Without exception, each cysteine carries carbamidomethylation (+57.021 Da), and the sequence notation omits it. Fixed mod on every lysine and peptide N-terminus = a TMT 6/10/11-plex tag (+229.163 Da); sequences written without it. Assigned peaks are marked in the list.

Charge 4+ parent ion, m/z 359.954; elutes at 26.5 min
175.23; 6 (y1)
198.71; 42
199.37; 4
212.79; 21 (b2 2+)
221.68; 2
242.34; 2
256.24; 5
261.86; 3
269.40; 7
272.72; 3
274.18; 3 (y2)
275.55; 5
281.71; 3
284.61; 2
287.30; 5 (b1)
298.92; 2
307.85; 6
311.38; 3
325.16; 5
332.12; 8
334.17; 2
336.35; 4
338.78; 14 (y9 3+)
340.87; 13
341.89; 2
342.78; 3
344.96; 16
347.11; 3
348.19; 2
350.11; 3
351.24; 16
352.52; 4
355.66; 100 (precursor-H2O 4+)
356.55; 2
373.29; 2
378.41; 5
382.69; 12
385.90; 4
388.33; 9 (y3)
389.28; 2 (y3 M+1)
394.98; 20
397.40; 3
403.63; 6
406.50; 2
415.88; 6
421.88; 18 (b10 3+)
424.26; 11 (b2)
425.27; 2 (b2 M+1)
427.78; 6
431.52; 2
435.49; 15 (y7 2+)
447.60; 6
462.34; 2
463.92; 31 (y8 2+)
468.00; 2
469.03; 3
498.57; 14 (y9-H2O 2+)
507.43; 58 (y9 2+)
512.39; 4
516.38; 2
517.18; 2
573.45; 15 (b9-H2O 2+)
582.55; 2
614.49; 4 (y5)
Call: GHSGVRPENVR
Match confidence: 99%
Backbone bonds with an ion: 8 of 10 | Source protein: Histidine ammonia-lyase (PAPYR_117, A0ABQ8UWS1) | Taxon: Paratrimastix pyriformis | Observed mass: 1435.787 Da

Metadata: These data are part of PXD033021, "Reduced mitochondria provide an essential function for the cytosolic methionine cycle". The biological source of the sample is Paratrimastix pyriformis. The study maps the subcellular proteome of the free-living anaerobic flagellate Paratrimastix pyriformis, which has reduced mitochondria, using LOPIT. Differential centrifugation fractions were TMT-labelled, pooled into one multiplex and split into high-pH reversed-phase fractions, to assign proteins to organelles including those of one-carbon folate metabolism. Sample details: material: cells; tmt channels: differential centrifugation subcellular fractions (LOPIT). Proteins were subjected to digestion with trypsin. Spectra from Orbitrap Fusion, fragmentation method CID. Fragment tolerance: 0.5 m/z.